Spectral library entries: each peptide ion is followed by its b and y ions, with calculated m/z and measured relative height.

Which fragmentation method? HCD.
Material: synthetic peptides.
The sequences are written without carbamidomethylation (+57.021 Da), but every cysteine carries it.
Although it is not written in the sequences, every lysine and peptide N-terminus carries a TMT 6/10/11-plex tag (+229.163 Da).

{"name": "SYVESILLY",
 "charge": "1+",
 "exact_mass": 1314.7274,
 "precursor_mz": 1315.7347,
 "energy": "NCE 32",
 "peaks": [[317.202,8,"b1"],[480.266,25,"b2"],[579.334,29,"b3"],[708.377,53,"b4"],[795.409,100,"b5"],[908.493,81,"b6"],[1021.577,87,"b7"],[1134.661,27,"b8"]]}

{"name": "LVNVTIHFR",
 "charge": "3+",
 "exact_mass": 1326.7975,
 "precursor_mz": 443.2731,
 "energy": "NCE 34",
 "peaks": [[175.119,22,"y1"],[230.127,35,"y3++"],[286.669,8,"y4++"],[322.187,27,"y2"],[337.193,6,"y5++"],[343.254,43,"b1"],[386.727,2,"y6++"],[442.323,49,"b2"],[459.246,68,"y3"],[556.366,100,"b3"],[572.330,43,"y4"],[655.434,20,"b4"],[673.378,35,"y5"],[756.482,10,"b5"],[772.446,3,"y6"],[886.489,1,"y7"]]}

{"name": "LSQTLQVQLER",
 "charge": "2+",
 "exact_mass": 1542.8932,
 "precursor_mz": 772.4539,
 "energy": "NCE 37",
 "peaks": [[175.119,100,"y1"],[304.162,7,"y2"],[343.254,67,"b1"],[417.246,8,"y3"],[430.286,25,"b2"],[545.304,19,"y4"],[558.345,28,"b3"],[644.373,11,"y5"],[659.393,55,"b4"],[885.515,18,"y7"],[900.535,68,"b6"],[986.563,20,"y8"],[999.604,35,"b7"],[1114.621,14,"y9"],[1127.662,18,"b8"],[1201.654,68,"y10"],[1240.746,4,"b9"]]}

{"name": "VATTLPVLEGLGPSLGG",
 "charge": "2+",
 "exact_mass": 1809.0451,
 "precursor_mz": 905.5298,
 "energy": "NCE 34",
 "peaks": [[246.145,11,"y3"],[329.239,5,"b1"],[400.276,5,"b2"],[430.230,26,"y5"],[487.251,21,"y6"],[501.323,8,"b3"],[602.371,30,"b4"],[657.357,4,"y8"],[715.455,100,"b5"],[911.576,45,"b7"],[1024.660,17,"b8"],[1153.703,15,"b9"],[1210.724,14,"b10"],[1323.808,13,"b11"],[1380.830,14,"b12"]]}

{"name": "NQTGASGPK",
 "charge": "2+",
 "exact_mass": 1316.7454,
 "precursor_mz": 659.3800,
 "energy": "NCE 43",
 "peaks": [[344.213,100,"b1"],[376.276,53,"y1"],[472.272,95,"b2"],[473.328,76,"y2"],[530.350,75,"y3"],[573.319,59,"b3"],[617.382,88,"y4"],[630.341,54,"b4"],[701.378,69,"b5"],[745.441,67,"y6"],[788.410,43,"b6"],[845.431,65,"b7"],[846.488,52,"y7"],[974.547,36,"y8"]]}

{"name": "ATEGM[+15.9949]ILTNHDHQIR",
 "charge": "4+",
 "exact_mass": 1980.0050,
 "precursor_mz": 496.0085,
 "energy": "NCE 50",
 "peaks": [[175.119,45,"y1"],[277.164,2,"y4++"],[288.203,16,"y2"],[301.207,47,"b1"],[334.677,1,"y5++"],[402.255,52,"b2"],[403.207,8,"y6++"],[416.262,19,"y3"],[460.228,1,"y7++"],[510.752,1,"y8++"],[531.298,57,"b3"],[553.320,80,"y4"],[588.319,100,"b4"],[668.347,26,"y5"],[735.354,8,"b5"],[805.406,9,"y6"],[919.449,3,"y7"],[1020.497,2,"y8"]]}